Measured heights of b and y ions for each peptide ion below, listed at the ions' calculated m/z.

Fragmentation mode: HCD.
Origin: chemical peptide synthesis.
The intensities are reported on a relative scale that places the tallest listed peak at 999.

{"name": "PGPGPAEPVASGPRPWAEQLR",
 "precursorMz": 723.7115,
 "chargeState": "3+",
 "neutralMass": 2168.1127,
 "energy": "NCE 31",
 "mz_values": [155.081,175.119,252.134,288.203,309.156,406.208,416.262,477.246,606.288,648.844,684.357,684.363,703.341,733.897,777.397,782.423,846.944,873.446,877.436,882.463,899.473,930.989,959.500,1008.026,1036.537],
 "intensity_values": [293,113,59,14,231,70,43,52,72,18,54,54,24,19,20,999,213,20,24,175,41,554,465,118,168],
 "label": ["b2","y1","b3","y2","b4","b5","y3","b6","b7","y11(2+)","b15(2+)","y12(2+)","b8","y13(2+)","b16(2+)","y14(2+)","y15(2+)","b10","b18(2+)","y16(2+)","y7","y17(2+)","y18(2+)","y19(2+)","y20(2+)"]}

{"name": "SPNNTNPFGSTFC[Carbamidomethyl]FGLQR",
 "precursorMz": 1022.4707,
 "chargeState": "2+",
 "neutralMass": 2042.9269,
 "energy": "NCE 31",
 "mz_values": [175.119,185.092,413.178,473.283,514.226,628.269,780.382,1028.498,1172.552,1319.620,1416.673,1530.716],
 "intensity_values": [172,76,140,84,181,130,118,104,288,126,999,221],
 "label": ["y1","b2","b4","y4","b5","b6","y6","y8","y10","y11","y12","y13"]}

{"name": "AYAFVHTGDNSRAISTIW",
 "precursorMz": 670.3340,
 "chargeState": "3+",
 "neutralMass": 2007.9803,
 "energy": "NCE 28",
 "mz_values": [205.097,235.108,306.145,318.181,453.213,524.283,552.282,610.307,660.310,689.341,695.829,729.360,752.371,778.894,790.388,795.887,846.410,847.410,887.947,902.952,962.437,1320.654],
 "intensity_values": [999,93,129,94,80,40,54,11,38,100,99,47,177,21,85,184,644,236,36,223,29,14],
 "label": ["y1","b2","b3","y2","b4","y9(2+)","b5","y11(2+)","b12(2+)","b6","b13(2+)","y13(2+)","b14(2+)","y14(2+)","b7","b15(2+)","b16(2+)","b8","y16(2+)","b17(2+)","b9","y12"]}

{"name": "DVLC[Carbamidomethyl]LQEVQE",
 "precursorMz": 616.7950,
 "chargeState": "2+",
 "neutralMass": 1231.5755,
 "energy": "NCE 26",
 "mz_values": [148.060,215.103,276.119,328.187,375.187,488.217,504.230,601.301,632.289,729.360,745.373,858.403,905.403,957.471],
 "intensity_values": [999,363,599,171,102,204,108,174,87,144,55,587,42,212],
 "label": ["y1","b2","y2","b3","y3","b4","y4","b5","y5","b6","y6","b7","y7","b8"]}

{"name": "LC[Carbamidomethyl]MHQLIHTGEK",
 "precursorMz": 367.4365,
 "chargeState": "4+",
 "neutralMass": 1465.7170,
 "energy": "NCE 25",
 "mz_values": [147.113,274.122,286.145,333.177,335.644,354.861,398.541,434.225,451.885,531.788,571.283,670.280,783.364],
 "intensity_values": [418,88,153,97,77,112,354,425,999,426,402,270,144],
 "label": ["y1","b2","y5(2+)","y3","b5(2+)","y9(3+)","y10(3+)","y4","y11(3+)","y9(2+)","y5","b5","b6"]}